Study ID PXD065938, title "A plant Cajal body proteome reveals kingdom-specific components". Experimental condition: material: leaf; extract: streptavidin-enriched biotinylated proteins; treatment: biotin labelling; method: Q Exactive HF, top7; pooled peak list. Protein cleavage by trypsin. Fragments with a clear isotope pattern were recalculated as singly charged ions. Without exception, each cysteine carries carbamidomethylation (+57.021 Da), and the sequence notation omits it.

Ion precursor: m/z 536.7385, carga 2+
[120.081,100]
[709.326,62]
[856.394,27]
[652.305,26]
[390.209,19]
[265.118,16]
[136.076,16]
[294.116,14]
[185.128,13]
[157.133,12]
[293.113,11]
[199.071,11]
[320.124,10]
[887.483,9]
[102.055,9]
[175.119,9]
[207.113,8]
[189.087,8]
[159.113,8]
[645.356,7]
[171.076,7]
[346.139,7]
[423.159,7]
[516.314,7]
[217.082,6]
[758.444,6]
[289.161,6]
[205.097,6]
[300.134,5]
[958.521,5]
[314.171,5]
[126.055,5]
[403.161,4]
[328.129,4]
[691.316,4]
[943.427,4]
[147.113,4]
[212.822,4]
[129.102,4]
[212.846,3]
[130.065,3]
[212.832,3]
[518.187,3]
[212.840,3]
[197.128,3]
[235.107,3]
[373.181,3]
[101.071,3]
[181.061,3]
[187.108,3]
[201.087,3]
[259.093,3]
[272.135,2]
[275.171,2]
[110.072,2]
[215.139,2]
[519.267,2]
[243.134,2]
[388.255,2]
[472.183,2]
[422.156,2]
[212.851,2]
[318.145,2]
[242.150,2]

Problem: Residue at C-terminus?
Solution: The residue is arginine (R).

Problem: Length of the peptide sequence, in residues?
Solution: Peptide length = 9 residues.

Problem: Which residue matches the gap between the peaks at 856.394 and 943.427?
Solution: The interval measures 87.033 and matches serine (S), residue mass 87.032.

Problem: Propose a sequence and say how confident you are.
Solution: ESFGDFTNR
How sure: very high

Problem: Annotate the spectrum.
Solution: F immonium (120.08); y6 (709.33); y7 (856.39); y5 (652.31); y3 (390.21); b2-H2O (199.07); int FGD (320.12); a1 (102.06); y1 (175.12); int SF-CO (207.11); a2 (189.09); b3-H2O (346.14); b2 (217.08); y2 (289.16); int FG (205.10); b4-H2O (403.16); y6-H2O (691.32); y8 (943.43); b5-H2O (518.19); int SF (235.11); y3-NH3 (373.18); y2-NH3 (272.14); y4-H2O (519.27); y5-NH3^2 (318.15)

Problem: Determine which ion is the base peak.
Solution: Peak m/z 120.081 -> F immonium: the immonium ion of phenylalanine.